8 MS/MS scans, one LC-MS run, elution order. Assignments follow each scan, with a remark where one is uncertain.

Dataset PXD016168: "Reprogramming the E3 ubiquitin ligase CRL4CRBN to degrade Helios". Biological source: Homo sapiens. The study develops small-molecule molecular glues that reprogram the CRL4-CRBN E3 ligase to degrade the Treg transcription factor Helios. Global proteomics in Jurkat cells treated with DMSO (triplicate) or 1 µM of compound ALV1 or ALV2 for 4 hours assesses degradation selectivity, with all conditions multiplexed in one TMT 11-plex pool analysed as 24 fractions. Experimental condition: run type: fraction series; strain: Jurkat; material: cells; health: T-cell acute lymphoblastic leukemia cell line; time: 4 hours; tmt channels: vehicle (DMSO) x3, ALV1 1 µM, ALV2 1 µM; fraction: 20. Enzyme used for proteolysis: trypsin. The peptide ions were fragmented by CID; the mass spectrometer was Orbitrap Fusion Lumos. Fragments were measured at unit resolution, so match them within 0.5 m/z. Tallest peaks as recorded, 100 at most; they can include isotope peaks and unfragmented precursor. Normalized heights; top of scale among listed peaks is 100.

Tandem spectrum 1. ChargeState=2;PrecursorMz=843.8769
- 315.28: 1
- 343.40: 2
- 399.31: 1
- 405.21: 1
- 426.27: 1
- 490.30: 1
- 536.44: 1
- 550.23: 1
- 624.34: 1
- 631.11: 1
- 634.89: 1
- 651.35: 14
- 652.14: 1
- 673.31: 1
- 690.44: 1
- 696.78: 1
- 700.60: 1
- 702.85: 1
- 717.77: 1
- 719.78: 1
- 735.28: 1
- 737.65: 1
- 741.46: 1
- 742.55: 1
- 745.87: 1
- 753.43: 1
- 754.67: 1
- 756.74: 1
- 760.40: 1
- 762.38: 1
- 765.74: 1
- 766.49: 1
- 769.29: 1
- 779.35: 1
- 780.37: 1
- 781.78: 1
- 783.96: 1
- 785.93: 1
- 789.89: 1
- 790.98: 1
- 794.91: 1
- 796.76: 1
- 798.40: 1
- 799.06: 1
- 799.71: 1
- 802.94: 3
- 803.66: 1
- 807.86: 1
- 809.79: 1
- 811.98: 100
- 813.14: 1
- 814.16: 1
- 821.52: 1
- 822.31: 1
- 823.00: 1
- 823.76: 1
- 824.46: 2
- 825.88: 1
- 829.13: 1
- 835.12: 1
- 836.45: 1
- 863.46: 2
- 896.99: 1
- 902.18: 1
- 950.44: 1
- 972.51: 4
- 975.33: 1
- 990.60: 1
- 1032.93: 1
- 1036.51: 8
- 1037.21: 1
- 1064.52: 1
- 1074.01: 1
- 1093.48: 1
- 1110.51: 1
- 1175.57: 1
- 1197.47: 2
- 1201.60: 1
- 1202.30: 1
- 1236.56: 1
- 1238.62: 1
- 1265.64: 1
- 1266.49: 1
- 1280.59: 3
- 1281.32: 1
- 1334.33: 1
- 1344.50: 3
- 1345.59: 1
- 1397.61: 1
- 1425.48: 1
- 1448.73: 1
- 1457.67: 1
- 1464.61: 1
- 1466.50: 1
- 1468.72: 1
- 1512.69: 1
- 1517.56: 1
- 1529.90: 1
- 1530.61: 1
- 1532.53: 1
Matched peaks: 651.35 = y5+ | 1197.47 = y10+ | 1344.50 = y11+ +M[+15.9949] | 1036.51 = b7+ | 1345.59 = y11+ iso1
Potential peptides:
  [+229.1629]-IM[+15.9949]SC[+57.0215]SPDTQC[+57.0215]SR - 0.90
Modified residues: a TMT 6/10/11-plex tag on the N-terminus, oxidation on M2, carbamidomethylation on C4 and carbamidomethylation on C10 | Bonds covered: 3 of 11

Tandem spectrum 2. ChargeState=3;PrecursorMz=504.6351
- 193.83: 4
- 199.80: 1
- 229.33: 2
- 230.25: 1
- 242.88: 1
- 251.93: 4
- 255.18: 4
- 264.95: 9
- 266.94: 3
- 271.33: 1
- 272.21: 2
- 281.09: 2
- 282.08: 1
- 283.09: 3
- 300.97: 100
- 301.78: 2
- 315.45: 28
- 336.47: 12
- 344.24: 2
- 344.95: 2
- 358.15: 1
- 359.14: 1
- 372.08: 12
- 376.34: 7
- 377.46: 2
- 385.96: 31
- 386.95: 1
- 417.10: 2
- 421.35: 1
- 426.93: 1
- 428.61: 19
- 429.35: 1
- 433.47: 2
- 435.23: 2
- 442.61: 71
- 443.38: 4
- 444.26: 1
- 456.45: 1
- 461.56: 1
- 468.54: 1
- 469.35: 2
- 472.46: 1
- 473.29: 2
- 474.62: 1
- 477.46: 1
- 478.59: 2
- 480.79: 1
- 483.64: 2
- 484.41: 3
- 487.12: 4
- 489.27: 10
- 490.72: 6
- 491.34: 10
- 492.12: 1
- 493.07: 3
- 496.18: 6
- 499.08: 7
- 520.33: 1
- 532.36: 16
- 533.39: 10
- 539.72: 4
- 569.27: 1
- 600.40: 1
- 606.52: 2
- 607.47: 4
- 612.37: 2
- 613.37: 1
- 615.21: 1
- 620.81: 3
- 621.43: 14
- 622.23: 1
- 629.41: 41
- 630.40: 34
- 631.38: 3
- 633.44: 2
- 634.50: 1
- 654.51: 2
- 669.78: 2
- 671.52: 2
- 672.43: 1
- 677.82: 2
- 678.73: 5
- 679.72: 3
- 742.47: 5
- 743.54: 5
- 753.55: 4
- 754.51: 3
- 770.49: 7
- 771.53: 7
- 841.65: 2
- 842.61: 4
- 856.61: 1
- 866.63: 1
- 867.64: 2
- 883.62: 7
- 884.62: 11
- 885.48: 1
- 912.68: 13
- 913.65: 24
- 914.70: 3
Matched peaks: 376.34 = y1+ +K[+229.1629] | 770.49 = y5+ | 385.96 = y5++ | 883.62 = y6+ +L | 442.61 = y6++ | 372.08 = b3+ +[+42.0106]-ETV | 629.41 = b5+ +QE | 315.45 = b5++ | 742.47 = b6+ +L | 428.61 = b7++ +I | 255.18 = b2-H2O+ | 377.46 = y1+ iso1
Potential peptides:
  [+42.0106]-ETVQELIPLAK[+229.1629] - 0.35
  something unlisted - 0.65

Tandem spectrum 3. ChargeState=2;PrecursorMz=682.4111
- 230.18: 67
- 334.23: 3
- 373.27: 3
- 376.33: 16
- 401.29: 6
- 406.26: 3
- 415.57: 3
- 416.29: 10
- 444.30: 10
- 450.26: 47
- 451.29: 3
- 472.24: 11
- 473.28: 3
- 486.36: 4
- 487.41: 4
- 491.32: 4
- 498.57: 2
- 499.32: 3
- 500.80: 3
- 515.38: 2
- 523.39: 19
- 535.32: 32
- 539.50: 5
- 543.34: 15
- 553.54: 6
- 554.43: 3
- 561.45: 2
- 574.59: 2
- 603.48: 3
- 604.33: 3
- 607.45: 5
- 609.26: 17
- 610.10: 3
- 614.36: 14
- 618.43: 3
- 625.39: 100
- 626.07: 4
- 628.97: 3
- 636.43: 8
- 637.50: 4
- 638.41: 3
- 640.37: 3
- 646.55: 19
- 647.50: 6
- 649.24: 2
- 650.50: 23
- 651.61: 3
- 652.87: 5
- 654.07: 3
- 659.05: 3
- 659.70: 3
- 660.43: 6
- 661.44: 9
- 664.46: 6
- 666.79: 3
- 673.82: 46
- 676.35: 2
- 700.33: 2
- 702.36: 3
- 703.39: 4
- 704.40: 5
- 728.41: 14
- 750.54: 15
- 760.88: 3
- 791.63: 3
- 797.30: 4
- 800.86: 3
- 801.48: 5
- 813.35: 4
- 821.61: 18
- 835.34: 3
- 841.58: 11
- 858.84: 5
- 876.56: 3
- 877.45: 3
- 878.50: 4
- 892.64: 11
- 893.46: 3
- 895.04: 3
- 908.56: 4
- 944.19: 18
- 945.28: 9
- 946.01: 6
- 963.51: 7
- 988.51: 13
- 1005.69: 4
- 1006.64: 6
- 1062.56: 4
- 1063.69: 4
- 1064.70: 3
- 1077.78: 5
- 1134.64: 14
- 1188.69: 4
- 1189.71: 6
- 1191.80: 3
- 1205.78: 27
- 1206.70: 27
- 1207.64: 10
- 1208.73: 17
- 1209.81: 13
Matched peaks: 376.33 = y1+ +K[+229.1629] | 523.39 = y2+ +F | 636.43 = y3+ +I | 750.54 = y4+ +N | 821.61 = y5+ +A | 892.64 = y6+ +A | 401.29 = b2+ +[+229.1629]-GN | 472.24 = b3+ +A | 543.34 = b4+ +A | 614.36 = b5+ +A | 728.41 = b6+ +N | 841.58 = b7+ +I | 988.51 = b8+ +F | 618.43 = y3-H2O+ | 373.27 = a2+ | 444.30 = a3+ | 515.38 = a4+ | 673.82 = prec-H2O++ | 473.28 = b3+ iso1 | 637.50 = y3+ iso1 | 893.46 = y6+ iso1
Potential peptides:
  [+229.1629]-GNAAANIFK[+229.1629] - 0.99
Modified residues: a TMT 6/10/11-plex tag on the N-terminus and a TMT 6/10/11-plex tag on K9 | Bonds covered: 7 of 8

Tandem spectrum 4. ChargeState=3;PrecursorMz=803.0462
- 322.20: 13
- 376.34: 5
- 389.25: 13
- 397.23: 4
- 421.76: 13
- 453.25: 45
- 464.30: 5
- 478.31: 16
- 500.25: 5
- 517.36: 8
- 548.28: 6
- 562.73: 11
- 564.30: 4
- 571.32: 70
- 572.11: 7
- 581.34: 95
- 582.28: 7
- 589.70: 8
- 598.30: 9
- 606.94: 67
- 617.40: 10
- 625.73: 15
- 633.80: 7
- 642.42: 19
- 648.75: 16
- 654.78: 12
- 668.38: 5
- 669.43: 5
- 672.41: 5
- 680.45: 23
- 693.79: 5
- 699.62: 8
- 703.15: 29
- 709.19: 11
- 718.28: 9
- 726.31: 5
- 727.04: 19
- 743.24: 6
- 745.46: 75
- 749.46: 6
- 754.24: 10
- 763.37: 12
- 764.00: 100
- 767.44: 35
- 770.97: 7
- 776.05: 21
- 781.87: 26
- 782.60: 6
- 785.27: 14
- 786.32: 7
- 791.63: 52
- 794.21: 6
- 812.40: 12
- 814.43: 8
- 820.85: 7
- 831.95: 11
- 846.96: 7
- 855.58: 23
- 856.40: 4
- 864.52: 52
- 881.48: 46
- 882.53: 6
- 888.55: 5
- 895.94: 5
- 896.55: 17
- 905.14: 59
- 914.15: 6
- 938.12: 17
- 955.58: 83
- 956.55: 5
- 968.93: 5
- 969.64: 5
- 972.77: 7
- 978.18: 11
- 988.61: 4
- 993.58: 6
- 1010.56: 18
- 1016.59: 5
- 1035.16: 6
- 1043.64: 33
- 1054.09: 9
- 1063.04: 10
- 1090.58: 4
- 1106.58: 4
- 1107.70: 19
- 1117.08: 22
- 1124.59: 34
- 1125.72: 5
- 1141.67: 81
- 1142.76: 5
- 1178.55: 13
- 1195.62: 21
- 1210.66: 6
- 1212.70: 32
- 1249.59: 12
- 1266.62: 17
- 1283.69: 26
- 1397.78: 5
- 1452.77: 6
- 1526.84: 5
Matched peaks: 322.20 = y2+ +M[+15.9949]R | 453.25 = y3+ +M | 581.34 = y4+ +Q | 680.45 = y5+ +V | 767.44 = y6+ +S | 881.48 = y7+ +N | 1010.56 = y8+ +E | 1124.59 = y9+ +N | 562.73 = y9++ | 1195.62 = y10+ +A | 598.30 = y10++ | 1266.62 = y11+ +A | 1452.77 = y12+ +W | 727.04 = y12++ | 831.95 = y14++ +PL | 895.94 = y15++ +Q | 617.40 = b3+ +[+229.1629]-EEE | 745.46 = b4+ +Q | 421.76 = b5++ +P | 955.58 = b6+ +L | 478.31 = b6++ | 1141.67 = b7+ +W | 1212.70 = b8+ +A | 606.94 = b8++ | 1283.69 = b9+ +A | 642.42 = b9++ | 1397.78 = b10+ +N | 699.62 = b10++ | 1526.84 = b11+ +E | 764.00 = b11++ | 864.52 = b13++ +NS | 914.15 = b14++ +V | 978.18 = b15++ +Q | 1043.64 = b16++ +M | 1117.08 = b17++ +M[+15.9949] | 564.30 = y4-NH3+ | 749.46 = y6-H2O+ | 993.58 = y8-NH3+ | 1106.58 = y9-H2O+ | 1178.55 = y10-NH3+ | 1249.59 = y11-NH3+ | 855.58 = b13-H2O++ | 905.14 = b14-H2O++ | 582.28 = y4+ iso1 | 882.53 = y7+ iso1 | 956.55 = b6+ iso1 | 1125.72 = y9+ iso1 | 1142.76 = b7+ iso1
Potential peptides:
  [+229.1629]-EEEQPLWAANENSVQMM[+15.9949]R - 0.95
Modified residues: a TMT 6/10/11-plex tag on the N-terminus and oxidation on M17 | Bonds covered: 15 of 17

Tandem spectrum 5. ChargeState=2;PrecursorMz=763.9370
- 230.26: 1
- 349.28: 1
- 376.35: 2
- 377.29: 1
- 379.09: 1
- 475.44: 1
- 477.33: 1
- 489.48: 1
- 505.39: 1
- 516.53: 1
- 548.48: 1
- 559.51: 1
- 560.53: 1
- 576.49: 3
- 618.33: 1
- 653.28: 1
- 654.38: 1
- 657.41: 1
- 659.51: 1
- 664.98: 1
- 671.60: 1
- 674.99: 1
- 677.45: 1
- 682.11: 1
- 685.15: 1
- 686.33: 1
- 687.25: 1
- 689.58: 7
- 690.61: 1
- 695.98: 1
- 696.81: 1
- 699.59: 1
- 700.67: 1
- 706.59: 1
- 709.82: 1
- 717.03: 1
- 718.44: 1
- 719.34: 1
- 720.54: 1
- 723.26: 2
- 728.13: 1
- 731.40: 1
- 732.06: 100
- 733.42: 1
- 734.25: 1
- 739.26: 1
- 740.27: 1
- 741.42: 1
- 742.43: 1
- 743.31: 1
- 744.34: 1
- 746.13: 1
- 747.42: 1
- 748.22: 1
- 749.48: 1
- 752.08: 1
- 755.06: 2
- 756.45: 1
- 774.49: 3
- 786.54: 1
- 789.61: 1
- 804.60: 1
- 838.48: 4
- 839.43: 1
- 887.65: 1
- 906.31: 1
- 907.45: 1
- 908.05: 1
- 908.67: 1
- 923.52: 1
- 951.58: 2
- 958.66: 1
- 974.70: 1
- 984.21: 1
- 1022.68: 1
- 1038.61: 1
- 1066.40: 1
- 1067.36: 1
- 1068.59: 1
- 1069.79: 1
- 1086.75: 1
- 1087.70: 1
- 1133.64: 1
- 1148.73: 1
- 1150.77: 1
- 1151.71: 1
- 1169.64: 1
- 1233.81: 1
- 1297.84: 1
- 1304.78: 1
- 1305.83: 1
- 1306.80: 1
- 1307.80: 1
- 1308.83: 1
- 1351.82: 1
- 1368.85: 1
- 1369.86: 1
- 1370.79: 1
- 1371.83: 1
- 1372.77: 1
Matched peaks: 689.58 = y4+ | 838.48 = b5+ | 690.61 = y4+ iso1 | 839.43 = b5+ iso1
Potential peptides:
  [+229.1629]-FQAM[+15.9949]DISLK[+229.1629] - 0.90
Modified residues: a TMT 6/10/11-plex tag on the N-terminus, oxidation on M4 and a TMT 6/10/11-plex tag on K9 | Bonds covered: 1 of 8

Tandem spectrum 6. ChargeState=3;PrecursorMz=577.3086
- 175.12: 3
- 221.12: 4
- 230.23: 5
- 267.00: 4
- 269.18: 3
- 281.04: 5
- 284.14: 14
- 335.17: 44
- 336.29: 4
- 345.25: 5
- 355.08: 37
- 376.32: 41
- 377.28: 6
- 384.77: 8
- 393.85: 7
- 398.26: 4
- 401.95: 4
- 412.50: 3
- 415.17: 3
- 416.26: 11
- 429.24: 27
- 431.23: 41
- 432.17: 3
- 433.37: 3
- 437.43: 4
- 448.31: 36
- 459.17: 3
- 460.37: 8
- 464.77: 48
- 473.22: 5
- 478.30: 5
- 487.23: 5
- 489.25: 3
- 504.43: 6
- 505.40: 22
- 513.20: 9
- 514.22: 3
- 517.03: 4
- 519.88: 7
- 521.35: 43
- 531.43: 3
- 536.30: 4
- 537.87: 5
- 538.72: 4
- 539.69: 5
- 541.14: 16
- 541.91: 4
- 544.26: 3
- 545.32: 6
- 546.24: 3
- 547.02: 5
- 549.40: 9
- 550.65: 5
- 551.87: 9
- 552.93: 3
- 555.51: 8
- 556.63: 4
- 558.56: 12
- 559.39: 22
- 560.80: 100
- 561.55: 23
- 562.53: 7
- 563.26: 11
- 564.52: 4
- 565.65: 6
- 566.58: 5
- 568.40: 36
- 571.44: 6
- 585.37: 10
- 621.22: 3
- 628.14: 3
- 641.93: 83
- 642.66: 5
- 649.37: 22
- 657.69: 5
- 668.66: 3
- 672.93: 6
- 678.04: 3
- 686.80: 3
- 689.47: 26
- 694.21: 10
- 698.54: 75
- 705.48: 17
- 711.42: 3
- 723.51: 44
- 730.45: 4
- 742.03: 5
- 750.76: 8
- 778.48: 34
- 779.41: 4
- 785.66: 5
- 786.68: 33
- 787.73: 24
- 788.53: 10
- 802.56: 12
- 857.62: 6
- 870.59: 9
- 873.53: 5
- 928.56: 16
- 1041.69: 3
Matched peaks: 175.12 = y1+ +R | 335.17 = y2+ +C[+57.0215] | 448.31 = y3+ +L | 561.55 = y4+ +L | 689.47 = y5+ +Q | 802.56 = y6+ +L | 873.53 = y7+ +A | 437.43 = y7++ | 345.25 = b1+ +[+229.1629]-D | 857.62 = b7+ | 429.24 = b7++ | 928.56 = b8+ +A | 464.77 = b8++ | 1041.69 = b9+ +L | 521.35 = b9++ | 585.37 = b10++ +Q | 641.93 = b11++ +L | 698.54 = b12++ +L | 778.48 = b13++ +C[+57.0215] | 562.53 = y4+ iso1
Potential peptides:
  [+229.1629]-DGPASEAALQLLC[+57.0215]R - 0.99
Modified residues: a TMT 6/10/11-plex tag on the N-terminus and carbamidomethylation on C13 | Bonds covered: 8 of 13

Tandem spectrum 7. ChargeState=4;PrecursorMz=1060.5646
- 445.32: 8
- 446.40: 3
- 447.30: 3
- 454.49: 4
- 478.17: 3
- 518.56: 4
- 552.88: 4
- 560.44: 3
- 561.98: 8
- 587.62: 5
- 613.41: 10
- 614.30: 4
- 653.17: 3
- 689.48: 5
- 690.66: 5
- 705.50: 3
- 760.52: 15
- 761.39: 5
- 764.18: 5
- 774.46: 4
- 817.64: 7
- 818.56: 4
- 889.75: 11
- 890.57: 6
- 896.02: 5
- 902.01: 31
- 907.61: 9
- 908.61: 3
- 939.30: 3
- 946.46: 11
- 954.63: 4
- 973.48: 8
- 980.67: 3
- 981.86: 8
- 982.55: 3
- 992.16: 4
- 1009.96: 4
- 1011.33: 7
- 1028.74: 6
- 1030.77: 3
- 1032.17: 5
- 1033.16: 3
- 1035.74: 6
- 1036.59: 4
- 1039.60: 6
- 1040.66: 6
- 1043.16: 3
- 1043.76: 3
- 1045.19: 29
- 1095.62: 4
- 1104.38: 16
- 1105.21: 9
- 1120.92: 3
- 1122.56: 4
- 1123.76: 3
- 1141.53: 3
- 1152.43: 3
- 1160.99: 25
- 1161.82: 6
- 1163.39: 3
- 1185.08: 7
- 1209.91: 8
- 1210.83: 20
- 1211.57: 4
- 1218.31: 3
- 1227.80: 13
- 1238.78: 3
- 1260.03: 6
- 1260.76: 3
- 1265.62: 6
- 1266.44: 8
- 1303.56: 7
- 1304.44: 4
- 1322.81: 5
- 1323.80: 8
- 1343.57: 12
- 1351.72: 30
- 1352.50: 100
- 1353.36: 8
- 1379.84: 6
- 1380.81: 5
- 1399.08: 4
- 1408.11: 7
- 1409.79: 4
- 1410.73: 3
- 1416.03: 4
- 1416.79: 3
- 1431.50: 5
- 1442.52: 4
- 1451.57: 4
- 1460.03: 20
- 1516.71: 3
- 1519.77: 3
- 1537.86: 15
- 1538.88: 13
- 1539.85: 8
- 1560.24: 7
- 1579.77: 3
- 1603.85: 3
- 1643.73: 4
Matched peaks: 560.44 = y3+ +LAK[+229.1629] | 689.48 = y4+ +E | 817.64 = y5+ +Q | 954.63 = y6+ +H | 1379.84 = y10+ | 889.75 = y13++ +HNF | 946.46 = y14++ +I | 1104.38 = y18++ | 1351.72 = y23++ | 1416.03 = y24++ +Q | 445.32 = b2+ +[+229.1629]-SQ | 613.41 = b4+ +PA | 760.52 = b5+ +F | 907.61 = b6+ +M[+15.9949] | 1035.74 = b7+ +Q | 1122.56 = b8+ +S | 561.98 = b8++ | 1322.81 = b10+ +SL | 1409.79 = b11+ +S | 1537.86 = b12+ +Q | 1160.99 = y19++ or y30+++ | 614.30 = b4+ iso1 | 761.39 = b5+ iso1 | 818.56 = y5+ iso1 | 908.61 = b6+ iso1 | 1036.59 = b7+ iso1 | 1380.81 = y10+ iso1 | 1410.73 = b11+ iso1 | 1538.88 = b12+ iso1
Potential peptides:
  [+229.1629]-SQPAFM[+15.9949]QSSLSQPSVVLSGTAIHNFPTVQHQELAK[+229.1629] - 0.99
Modified residues: a TMT 6/10/11-plex tag on the N-terminus, oxidation on M6 and a TMT 6/10/11-plex tag on K35 | Bonds covered: 17 of 34

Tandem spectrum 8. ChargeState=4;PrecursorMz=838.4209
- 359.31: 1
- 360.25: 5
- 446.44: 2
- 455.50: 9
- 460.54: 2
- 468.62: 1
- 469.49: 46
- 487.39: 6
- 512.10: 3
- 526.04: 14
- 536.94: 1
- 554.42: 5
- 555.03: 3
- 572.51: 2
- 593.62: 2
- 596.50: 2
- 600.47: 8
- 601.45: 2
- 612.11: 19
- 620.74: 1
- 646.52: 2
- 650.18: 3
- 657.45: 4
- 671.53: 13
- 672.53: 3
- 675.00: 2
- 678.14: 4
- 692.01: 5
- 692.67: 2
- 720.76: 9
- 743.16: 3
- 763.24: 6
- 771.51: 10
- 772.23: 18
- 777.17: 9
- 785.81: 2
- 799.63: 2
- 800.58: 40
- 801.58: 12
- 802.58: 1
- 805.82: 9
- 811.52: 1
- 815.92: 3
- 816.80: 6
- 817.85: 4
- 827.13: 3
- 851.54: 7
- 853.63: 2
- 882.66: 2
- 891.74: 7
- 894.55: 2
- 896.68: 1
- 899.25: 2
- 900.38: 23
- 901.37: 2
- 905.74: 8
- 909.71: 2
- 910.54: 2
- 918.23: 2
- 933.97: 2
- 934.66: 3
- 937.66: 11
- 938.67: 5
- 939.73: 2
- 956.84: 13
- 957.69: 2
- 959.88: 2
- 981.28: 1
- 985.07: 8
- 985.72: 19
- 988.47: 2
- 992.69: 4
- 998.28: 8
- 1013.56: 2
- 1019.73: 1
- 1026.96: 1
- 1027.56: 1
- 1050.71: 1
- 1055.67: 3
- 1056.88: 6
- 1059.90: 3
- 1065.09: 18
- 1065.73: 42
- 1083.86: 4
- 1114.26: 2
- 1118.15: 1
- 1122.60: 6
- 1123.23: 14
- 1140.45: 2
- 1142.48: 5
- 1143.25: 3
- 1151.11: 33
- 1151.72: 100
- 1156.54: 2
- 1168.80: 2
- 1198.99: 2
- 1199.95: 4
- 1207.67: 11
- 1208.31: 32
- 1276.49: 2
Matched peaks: 360.25 = y4+ | 657.45 = y7+ +PAE | 771.51 = y14++ | 900.38 = y16++ +QE | 956.84 = y17++ +L | 985.07 = y18++ +G | 1065.09 = y19++ +C[+57.0215] | 1122.60 = y20++ +D | 1151.11 = y21++ +G | 1207.67 = y22++ +L | 805.82 = y22+++ | 1276.49 = y23++ +H | 487.39 = b2+ +[+229.1629]-EQ | 600.47 = b3+ +L | 671.53 = b4+ +A | 800.58 = b5+ +E | 937.66 = b6+ +H | 469.49 = b6++ | 526.04 = b7++ +L | 612.11 = b9++ +GD | 720.76 = b11++ +C[+57.0215]G | 777.17 = b12++ +L | 905.74 = b14++ +QE | 1083.86 = b17++ +GWL | 572.51 = a3+ | 998.28 = b24+++ or y27+++ | 601.45 = b3+ iso1 | 672.53 = b4+ iso1 | 801.58 = b5+ iso1 | 938.67 = b6+ iso1
Potential peptides:
  [+229.1629]-EQLAEHLGDC[+57.0215]GLQEGWLLVC[+57.0215]RPAEGGAR - 0.99
Modified residues: a TMT 6/10/11-plex tag on the N-terminus, carbamidomethylation on C10 and carbamidomethylation on C20 | Bonds covered: 15 of 27